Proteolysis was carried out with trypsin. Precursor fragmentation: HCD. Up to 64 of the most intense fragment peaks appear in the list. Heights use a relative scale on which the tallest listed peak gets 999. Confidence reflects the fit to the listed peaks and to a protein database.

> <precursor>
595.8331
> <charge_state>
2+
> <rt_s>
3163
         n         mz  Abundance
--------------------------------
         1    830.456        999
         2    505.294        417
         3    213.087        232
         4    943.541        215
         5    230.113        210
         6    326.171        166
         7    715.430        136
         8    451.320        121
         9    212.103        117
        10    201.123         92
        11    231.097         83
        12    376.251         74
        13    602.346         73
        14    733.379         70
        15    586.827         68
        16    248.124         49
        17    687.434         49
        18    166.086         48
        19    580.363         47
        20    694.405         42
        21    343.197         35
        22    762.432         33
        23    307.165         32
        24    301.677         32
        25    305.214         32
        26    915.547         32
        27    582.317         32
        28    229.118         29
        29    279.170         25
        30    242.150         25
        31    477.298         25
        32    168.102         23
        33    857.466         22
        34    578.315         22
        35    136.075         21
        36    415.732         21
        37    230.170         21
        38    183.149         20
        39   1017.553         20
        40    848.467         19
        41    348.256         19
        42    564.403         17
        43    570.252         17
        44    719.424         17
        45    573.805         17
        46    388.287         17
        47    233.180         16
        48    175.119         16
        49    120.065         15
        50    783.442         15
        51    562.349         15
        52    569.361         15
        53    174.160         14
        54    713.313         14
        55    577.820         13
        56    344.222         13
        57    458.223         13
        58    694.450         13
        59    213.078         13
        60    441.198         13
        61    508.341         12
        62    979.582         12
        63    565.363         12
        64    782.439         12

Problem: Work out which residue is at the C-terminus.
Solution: T (threonine).

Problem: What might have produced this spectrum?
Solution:
1. (+304.21)-AEPIDIQT [99%]

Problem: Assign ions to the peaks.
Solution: {"y1": 120.065, "internal ID-CO": 201.123, "internal ID": 229.118, "y2-H2O": 230.113, "y2-NH3": 231.097, "internal IQ": 242.150, "y2": 248.124, "whole tag": 305.214, "internal PID": 326.171, "y3-H2O": 343.197, "a1": 348.256, "b1": 376.251, "y4-H2O": 458.223, "a2": 477.298, "b2": 505.294, "parent-H2O++": 586.827, "b3": 602.346, "a4": 687.434, "b4": 715.430, "b5": 830.456, "a6": 915.547, "b6": 943.541}

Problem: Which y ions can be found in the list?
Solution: y1 and y2.